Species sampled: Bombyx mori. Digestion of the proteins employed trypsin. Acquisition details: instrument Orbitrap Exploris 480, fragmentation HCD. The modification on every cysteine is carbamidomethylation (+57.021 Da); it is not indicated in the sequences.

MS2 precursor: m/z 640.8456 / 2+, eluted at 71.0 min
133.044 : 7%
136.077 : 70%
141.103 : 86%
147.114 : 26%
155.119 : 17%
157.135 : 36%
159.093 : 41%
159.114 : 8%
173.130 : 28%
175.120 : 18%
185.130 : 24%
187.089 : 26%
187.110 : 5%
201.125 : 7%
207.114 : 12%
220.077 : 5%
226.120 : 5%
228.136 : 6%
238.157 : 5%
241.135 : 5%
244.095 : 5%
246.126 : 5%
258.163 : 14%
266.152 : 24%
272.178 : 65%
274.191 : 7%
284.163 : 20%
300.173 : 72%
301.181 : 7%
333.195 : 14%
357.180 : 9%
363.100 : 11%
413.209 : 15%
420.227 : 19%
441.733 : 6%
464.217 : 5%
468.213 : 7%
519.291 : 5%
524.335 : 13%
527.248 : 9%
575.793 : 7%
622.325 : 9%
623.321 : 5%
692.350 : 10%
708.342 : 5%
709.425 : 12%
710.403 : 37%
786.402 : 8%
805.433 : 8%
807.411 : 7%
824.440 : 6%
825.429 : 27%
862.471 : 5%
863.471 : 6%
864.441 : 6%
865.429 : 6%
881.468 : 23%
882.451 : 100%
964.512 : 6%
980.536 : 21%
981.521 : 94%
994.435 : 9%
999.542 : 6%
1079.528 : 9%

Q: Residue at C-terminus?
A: Arginine, R.

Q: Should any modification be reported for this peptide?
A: Yep: deamidation on N5.

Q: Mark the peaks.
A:
175.120: y1
274.191: y2
524.335: y4
710.403: y6
825.429: y7
882.451: y8
441.733: y8²⁺
981.521: y9
300.173: b2
807.411: y7-H2O
864.441: y8-H2O
865.429: y8-NH3
575.793: y10-NH3²⁺
272.178: a2
159.093: immonium W

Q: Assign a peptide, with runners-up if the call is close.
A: LWVGN[+0.9840]GEHIVR, probability 98%